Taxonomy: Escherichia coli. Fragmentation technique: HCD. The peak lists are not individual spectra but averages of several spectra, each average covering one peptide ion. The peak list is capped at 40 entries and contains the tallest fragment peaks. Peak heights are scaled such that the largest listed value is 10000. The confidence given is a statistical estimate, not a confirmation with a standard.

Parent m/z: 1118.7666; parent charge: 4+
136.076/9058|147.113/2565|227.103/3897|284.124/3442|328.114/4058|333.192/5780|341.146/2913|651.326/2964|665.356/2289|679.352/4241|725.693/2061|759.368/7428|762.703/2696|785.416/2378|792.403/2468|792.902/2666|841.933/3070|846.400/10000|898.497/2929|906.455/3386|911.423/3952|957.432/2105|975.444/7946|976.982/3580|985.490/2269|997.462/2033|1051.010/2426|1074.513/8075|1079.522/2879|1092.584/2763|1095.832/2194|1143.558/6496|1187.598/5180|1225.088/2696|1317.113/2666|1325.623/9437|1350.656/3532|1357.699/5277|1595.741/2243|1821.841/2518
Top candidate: RGEESILIGHAGHPEVEGTMGQYSN(+0.98)PEGGMYLVESPDDVWK, probability 99%
Theoretical neutral mass: 4471.0373 Da
Intensity explained: 88%
Bond coverage: 22 of 40
From protein: 4-hydroxy-3-methylbut-2-enyl diphosphate reductase (ispH, P62623)
Position in protein: 112-152
Residues whose order the peaks leave open: R1-L7, G9-H10, A11-H13, P14-E15, G18-T19, S24-N25, P26-E27, G28-M30, P36-V39
Matched peaks: Imm-Y 136.076, y1 147.113, int(PE) 227.103, int(PEG) 284.124, int(PDD) 328.114, y2 333.192, int(PEGG) 341.146, b13^2+ 679.352, y6 759.368, b22^3+ 762.703, b7 785.416, b15^2+ 792.403, b15^2+ isotope 792.902, b16^2+ 841.933, y7 846.400, b8 898.497, b17^2+ 906.455, y16^2+ 911.423, y8-H2O 957.432, y8 975.444, b19-NH3^2+ 976.982, b19^2+ 985.490, b20^2+ 1051.010, y9 1074.513, b21^2+ 1079.522, b10 1092.584, b31^3+ 1095.832, b22^2+ 1143.558, y10 1187.598, b23^2+ 1225.088, b25-H2O^2+ 1317.113, y11 1350.656, b13 1357.699, y14 1595.741, y16 1821.841